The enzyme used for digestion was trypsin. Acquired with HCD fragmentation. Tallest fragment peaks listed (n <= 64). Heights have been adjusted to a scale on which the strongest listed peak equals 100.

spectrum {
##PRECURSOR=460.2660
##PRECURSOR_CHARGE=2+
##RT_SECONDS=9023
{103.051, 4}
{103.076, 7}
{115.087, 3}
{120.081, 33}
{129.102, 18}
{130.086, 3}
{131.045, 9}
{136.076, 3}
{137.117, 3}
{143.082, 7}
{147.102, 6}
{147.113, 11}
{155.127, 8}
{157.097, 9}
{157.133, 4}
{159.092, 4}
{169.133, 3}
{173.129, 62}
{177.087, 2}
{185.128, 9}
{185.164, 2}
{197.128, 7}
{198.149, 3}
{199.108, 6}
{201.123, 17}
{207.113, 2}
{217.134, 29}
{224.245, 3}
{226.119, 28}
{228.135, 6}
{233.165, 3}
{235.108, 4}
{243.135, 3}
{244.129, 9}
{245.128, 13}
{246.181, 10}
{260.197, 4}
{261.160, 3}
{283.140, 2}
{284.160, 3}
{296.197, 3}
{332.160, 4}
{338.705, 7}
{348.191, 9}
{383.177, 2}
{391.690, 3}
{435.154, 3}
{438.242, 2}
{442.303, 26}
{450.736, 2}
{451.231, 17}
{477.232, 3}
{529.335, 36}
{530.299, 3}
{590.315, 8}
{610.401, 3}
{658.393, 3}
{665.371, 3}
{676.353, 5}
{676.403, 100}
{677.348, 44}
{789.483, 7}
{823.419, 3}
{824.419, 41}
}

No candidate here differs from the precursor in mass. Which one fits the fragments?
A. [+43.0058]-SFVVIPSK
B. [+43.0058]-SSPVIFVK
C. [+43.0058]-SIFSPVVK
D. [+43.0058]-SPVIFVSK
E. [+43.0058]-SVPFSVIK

C = [+43.0058]-SIFSPVVK.

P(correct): 0.99
Peak annotations: 103.051 a1 | 120.081 F immonium | 129.102 y1-H2O | 130.086 y1-NH3 | 131.045 b1 | 147.113 y1 | 169.133 PV-CO internal | 197.128 PV internal | 207.113 FS-CO internal | 226.119 b2-H2O | 233.165 IF-CO internal | 235.108 FS internal | 244.129 b2 | 246.181 y2 | 261.160 IF internal | 284.160 SPV internal | 296.197 PVV internal | 332.160 FSP internal | 338.705 y6^2+ | 348.191 IFS internal | 442.303 y4 | 529.335 y5 | 658.393 y6-H2O | 676.403 y6 | 789.483 y7